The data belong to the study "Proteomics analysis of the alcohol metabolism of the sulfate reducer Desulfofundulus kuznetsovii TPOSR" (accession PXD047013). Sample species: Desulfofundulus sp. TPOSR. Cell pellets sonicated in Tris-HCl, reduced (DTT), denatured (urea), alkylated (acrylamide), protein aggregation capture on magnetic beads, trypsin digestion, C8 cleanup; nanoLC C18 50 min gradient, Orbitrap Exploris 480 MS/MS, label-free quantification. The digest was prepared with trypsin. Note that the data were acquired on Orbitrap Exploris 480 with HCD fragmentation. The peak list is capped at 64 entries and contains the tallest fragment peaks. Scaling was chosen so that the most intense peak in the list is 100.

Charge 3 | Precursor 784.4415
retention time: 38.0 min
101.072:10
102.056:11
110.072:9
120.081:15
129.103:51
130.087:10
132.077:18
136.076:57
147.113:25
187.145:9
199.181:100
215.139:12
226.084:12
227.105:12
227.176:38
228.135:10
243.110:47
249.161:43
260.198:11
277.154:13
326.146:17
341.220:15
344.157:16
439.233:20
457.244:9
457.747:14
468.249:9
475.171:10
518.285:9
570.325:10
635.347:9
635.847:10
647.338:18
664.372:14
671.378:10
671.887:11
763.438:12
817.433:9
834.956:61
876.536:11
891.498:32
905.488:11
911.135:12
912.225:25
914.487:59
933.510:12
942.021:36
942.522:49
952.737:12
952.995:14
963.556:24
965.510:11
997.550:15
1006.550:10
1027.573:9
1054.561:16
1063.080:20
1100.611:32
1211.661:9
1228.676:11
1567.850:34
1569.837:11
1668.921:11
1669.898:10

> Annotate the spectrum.
147.11 -> y1+ +K | 260.20 -> y2+ +I | 664.37 -> y5+ +QEF | 763.44 -> y6+ +V | 963.56 -> y8+ +SL | 1100.61 -> y9+ +H | 1228.68 -> y10+ +Q | 671.38 -> y11++ +I | 1567.85 -> y13+ +PE | 1668.92 -> y14+ +T | 834.96 -> y14++ | 891.50 -> y15++ +I | 942.02 -> y16++ +T | 1063.08 -> y18++ +NQ | 227.18 -> b2+ +II | 341.22 -> b3+ +N | 570.33 -> b5+ +QT | 129.10 -> y1-H2O+ | 130.09 -> y1-NH3+ | 647.34 -> y5-NH3+ | 1211.66 -> y10-NH3+ | 933.51 -> y16-NH3++ | 1054.56 -> y18-NH3++ | 199.18 -> a2+ | 187.15 -> internal TI-CO | 215.14 -> internal TI | 227.11 -> internal PE | 228.14 -> internal IN | 243.11 -> internal NQ | 326.15 -> internal NQT-H2O | 344.16 -> internal NQT | 457.24 -> internal INQT | 468.25 -> internal PEIQ | 101.07 -> imm. Q | 102.06 -> imm. E | 110.07 -> imm. H | 120.08 -> imm. F | 942.52 -> y16++ M+1

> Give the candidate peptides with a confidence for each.
1. IINQTITPEIQHSLVQEFIK, 99%

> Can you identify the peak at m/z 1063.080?
Identity of m/z 1063.080: y18++ - the last 18 residues (NQTITPEIQHSLVQEFIK), charge 2+.

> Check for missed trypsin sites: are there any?
No site was missed.

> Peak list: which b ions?
b2, b3 and b5.

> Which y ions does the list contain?
y1, y2, y5, y6, y8, y9, y10, y11, y13, y14, y15, y16 and y18.